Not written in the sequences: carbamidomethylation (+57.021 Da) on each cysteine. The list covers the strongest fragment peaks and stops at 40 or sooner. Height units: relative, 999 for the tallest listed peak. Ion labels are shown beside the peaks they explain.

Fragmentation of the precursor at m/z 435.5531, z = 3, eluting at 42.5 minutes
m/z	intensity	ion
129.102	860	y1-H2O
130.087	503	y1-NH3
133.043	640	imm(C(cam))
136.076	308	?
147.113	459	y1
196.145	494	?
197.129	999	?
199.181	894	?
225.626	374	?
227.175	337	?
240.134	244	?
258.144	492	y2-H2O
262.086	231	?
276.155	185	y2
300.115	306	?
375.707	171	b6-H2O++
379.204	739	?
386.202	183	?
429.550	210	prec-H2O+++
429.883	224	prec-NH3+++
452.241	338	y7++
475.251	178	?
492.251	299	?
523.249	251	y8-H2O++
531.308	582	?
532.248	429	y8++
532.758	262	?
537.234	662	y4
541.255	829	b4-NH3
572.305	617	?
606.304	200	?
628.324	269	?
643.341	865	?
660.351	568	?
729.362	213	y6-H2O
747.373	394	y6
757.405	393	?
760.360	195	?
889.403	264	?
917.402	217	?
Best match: QLCRPLTCEK - 99%
PTMs: only the fixed ones
Theoretical neutral mass: 1303.6377 Da
Precursor mass error: -0.2 ppm
Bonds covered: 6 of 9
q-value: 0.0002
Protein: Nucleolar protein 14 (NOP14, P78316)
Protein positions: 748-757
Species: Homo sapiens
Precursor neutral mass: 1303.637 Da

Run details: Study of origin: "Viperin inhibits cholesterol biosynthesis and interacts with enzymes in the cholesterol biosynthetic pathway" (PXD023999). Derived from Homo sapiens. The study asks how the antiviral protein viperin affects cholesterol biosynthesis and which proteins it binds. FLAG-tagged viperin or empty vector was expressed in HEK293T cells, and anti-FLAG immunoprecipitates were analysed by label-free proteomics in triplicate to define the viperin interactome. The sample: strain: HEK293T; material: cells; genotype: 3x-FLAG-viperin overexpression; treatment: anti-FLAG pull-down; extract: anti-FLAG immunoprecipitation. The digestion used trypsin. Run on Orbitrap Fusion, fragmented with HCD.